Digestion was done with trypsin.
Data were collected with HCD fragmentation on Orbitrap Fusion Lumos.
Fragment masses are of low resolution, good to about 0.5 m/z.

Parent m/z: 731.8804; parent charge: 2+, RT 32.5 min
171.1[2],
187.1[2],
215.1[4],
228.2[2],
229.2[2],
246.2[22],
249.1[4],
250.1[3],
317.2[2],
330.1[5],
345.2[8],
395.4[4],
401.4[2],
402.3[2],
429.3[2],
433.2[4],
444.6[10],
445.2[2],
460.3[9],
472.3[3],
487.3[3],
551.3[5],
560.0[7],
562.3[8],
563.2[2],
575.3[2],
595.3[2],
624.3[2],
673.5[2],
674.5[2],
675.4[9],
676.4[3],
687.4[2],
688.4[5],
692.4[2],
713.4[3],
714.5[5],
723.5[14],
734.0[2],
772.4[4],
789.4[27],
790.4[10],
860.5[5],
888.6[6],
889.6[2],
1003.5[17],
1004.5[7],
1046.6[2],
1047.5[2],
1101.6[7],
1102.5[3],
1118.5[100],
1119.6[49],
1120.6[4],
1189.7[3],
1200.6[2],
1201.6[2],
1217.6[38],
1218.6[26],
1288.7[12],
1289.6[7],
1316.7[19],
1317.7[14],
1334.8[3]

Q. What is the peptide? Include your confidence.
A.
1. RFEELNVDDVVK: 0.99

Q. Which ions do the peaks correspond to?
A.
y2-H2O 228.2
y2-NH3 229.2
y2 246.2
y3 345.2
b3 433.2
y4 460.3
b4 562.3
b4 iso1 563.2
y5 575.3
b5 675.4
b5 iso1 676.4
b6-NH3 772.4
b6 789.4
b6 iso1 790.4
a7 860.5
b7 888.6
b7 iso1 889.6
b8 1003.5
b8 iso1 1004.5
b9-NH3 1101.6
b9-NH3 iso1 1102.5
b9 1118.5
b9 iso1 1119.6
a10 1189.7
b10-NH3 1200.6
b10-NH3 iso1 1201.6
b10 1217.6
b10 iso1 1218.6
y11-H2O or a11 1288.7
b11 1316.7
b11 iso1 1317.7

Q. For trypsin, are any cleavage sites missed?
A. Missed sites: 1, after R1.